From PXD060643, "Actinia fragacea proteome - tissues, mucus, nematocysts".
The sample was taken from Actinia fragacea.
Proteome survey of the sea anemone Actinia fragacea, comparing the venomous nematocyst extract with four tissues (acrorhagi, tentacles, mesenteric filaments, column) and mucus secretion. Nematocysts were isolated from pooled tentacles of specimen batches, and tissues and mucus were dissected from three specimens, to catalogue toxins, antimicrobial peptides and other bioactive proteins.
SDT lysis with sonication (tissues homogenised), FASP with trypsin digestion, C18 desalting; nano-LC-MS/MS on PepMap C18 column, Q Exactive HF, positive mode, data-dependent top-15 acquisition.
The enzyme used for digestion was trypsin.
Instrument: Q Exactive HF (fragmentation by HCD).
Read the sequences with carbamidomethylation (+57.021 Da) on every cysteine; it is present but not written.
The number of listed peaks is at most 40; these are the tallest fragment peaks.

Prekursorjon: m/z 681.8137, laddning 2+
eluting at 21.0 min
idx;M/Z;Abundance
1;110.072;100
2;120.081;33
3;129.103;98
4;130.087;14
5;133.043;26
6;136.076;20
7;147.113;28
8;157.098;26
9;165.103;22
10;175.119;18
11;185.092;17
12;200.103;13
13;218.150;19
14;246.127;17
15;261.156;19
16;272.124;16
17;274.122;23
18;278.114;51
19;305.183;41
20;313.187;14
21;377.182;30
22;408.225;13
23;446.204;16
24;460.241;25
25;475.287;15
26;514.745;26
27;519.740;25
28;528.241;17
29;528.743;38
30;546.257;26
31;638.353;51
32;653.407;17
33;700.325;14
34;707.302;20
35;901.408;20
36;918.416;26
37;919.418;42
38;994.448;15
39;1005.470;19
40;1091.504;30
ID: GVDPSTVSCPSKE
ID confidence: moderate, 80%
Alternatives: none
Observed mass: 1361.613 Da
Annotation: y4 460.241, y6 +SC 707.302, y9 +STV 994.448, y10 +P 1091.504, y10 2+ 546.257, b2 +GV 157.098, b3 +D 272.124, a2 129.103, PSK internal 313.187, imm(C(cam)) 133.043